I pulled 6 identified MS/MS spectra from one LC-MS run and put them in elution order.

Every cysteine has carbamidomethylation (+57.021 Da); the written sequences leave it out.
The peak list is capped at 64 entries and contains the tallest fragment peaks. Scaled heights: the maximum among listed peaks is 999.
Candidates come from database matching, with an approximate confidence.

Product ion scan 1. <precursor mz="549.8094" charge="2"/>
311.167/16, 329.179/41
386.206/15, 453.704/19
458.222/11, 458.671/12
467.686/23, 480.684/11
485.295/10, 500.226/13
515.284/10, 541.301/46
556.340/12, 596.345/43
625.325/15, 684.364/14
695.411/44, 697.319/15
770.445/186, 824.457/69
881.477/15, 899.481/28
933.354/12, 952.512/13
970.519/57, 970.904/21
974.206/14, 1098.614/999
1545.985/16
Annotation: 1098.614 (parent), 770.445 (y7), 824.457 (b8), 970.519 (y9), 541.301 (parent-17^2), 695.411 (b7), 596.345 (b6), 329.179 (b3), 899.481 (y8), 311.167 (b3-18), 386.206 (y3-18), 881.477 (y8-18), 952.512 (b9)
Top candidate: KAEPVAVEQK
Confidence: very strong, 99%
Alternatives: none
Molecular formula: C48H83N13O16
Theoretical neutral mass: 1097.6081 Da
Share of listed intensity explained: 87%
Bond coverage: 7 of 9
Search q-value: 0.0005
Observed mass: 1097.604 Da

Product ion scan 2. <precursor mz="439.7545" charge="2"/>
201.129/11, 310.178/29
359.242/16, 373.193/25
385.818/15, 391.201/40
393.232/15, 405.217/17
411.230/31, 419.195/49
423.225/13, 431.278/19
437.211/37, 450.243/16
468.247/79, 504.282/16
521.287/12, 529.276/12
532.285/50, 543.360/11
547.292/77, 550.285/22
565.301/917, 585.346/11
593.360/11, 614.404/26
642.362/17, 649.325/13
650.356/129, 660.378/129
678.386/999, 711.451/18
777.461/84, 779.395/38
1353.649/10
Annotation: 678.386 (y6), 565.301 (y5), 660.378 (y6-18), 777.461 (y7), 468.247 (y4), 547.292 (y5-18), 419.195 (int. PGTY), 411.230 (y3), 310.178 (y2)
Top candidate: TVLPGTYK
Confidence: very strong, 99%
Alternatives: none
Molecular formula: C41H67N9O12
Theoretical neutral mass: 877.4909 Da
Share of listed intensity explained: 79%
Bond coverage: 6 of 7
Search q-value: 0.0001
Observed mass: 877.494 Da

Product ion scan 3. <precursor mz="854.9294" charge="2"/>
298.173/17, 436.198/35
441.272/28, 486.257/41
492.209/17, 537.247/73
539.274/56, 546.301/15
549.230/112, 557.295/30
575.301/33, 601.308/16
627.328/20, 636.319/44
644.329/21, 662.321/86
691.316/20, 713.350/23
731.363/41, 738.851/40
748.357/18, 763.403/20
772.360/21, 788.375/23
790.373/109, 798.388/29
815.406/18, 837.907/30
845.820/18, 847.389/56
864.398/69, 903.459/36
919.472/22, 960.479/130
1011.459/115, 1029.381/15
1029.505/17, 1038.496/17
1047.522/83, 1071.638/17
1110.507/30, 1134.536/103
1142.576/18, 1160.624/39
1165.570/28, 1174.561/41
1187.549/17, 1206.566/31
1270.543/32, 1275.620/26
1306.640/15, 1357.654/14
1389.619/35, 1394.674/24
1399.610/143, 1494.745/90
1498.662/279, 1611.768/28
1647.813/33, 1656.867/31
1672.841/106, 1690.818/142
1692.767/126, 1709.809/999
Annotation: 960.479 (y9), 549.230 (y5), 790.373 (y7), 1134.536 (y11), 662.321 (y6), 1047.522 (b11), 486.257 (b5-18), 731.363 (b8-18), 738.851 (y15-18^2), 1160.624 (b12), 903.459 (y8), 575.301 (b6), 557.295 (b6-18), 798.388 (y16^2), 788.375 (b9-18), 919.472 (b10), 644.329 (b7-18), 772.360 (y7-18), 492.209 (y4), 298.173 (b3-18), 1187.549 (y12-18), 1029.505 (b11-18), 1306.640 (y13)
Top candidate: LTTSTASSGLQLGSDDR
Confidence: very strong, 99%
Alternatives: none
Molecular formula: C68H117N21O30
Theoretical neutral mass: 1707.8275 Da
Share of listed intensity explained: 27%
Bond coverage: 9 of 16
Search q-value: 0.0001
Observed mass: 1707.844 Da
Likely also present: LVVECVM(+15.99)NNVTCTR/2 at m/z 855.90, with 436.198 (y3), 441.272 (b4), 537.247 (y4), 601.308 (b5), 636.319 (y5), 1110.507 (y9), 1174.561 (b10), 1270.543 (y10), 1275.620 (b11), 1498.662 (y12)

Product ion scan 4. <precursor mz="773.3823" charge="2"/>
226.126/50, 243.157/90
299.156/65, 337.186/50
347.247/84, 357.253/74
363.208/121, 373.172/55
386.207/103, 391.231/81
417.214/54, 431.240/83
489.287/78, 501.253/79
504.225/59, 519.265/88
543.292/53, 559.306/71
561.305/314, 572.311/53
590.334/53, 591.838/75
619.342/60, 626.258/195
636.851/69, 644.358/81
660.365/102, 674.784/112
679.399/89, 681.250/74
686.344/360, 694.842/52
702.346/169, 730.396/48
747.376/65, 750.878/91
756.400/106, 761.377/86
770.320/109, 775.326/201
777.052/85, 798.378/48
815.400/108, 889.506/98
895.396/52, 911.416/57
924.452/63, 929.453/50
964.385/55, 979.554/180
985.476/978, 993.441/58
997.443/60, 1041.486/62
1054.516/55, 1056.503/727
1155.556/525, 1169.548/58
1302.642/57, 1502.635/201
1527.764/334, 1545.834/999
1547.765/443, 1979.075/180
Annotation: 985.476 (y8), 1056.503 (y9), 1155.556 (y10), 686.344 (y5), 561.305 (b6), 702.346 (y12^2), 386.207 (y3), 911.416 (y7-17), 1302.642 (y11), 543.292 (b6-18)
Top candidate: AATFVAGNQNWNPR
Confidence: very strong, 99%
Alternatives: none
Molecular formula: C68H100N22O20
Theoretical neutral mass: 1544.7484 Da
Share of listed intensity explained: 35%
Bond coverage: 7 of 13
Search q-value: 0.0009
Observed mass: 1544.750 Da

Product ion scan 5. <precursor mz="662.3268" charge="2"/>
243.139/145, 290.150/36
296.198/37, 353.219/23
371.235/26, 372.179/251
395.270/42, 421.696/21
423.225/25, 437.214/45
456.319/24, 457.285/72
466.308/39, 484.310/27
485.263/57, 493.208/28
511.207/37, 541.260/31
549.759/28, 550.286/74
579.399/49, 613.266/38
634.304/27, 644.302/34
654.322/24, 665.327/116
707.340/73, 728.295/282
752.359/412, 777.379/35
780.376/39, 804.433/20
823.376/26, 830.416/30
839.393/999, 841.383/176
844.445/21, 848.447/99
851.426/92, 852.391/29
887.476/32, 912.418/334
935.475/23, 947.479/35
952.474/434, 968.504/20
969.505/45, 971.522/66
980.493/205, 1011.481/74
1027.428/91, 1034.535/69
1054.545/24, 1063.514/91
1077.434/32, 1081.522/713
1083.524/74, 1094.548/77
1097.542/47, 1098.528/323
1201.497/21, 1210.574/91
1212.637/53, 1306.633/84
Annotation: 839.393 (y7), 1081.522 (y9), 952.474 (y8), 752.359 (y6), 372.179 (b3), 665.327 (y5), 1210.574 (y10), 1063.514 (y9-18), 485.263 (b4), 437.214 (y3), 290.150 (y2), 541.260 (y9^2)
Top candidate: LEELSSDLFDR
Confidence: very strong, 99%
Alternatives: none
Molecular formula: C57H90N14O22
Theoretical neutral mass: 1322.6354 Da
Share of listed intensity explained: 49%
Bond coverage: 8 of 10
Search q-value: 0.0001
Observed mass: 1322.639 Da

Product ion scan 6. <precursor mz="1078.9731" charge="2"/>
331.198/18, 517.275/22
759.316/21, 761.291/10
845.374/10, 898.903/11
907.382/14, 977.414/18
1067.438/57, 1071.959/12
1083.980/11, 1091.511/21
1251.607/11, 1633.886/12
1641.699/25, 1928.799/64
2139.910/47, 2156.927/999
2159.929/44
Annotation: 2156.927 (parent), 1067.438 (y8), 1641.699 (y13), 517.275 (y4), 759.316 (b6), 331.198 (y3), 977.414 (b8), 907.382 (y7)
Top candidate: NLQCDQFAICETCWPSK
Confidence: strong, 90%
Alternatives: none
Molecular formula: C91H137N25O30S3
Theoretical neutral mass: 2155.9125 Da
Share of listed intensity explained: 82%
Bond coverage: 7 of 16
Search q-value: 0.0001
Observed mass: 2155.932 Da

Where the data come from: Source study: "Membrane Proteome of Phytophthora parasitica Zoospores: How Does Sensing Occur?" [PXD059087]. Sample: Phytophthora nicotianae. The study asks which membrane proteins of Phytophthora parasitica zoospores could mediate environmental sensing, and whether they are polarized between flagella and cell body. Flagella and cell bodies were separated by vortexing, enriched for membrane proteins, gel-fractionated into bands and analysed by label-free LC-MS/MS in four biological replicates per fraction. Conditions of this sample: material: zoospore flagella membrane fraction; time: zoospore stage; medium: V8 liquid medium, then 2% water agar for 7 days, zoospores released in water; extract: membrane-enriched (Mem-PER), SDS-PAGE gel band in-gel tryptic digest. Peptides were produced with trypsin as the protease. The mass spectrometer was timsTOF Pro.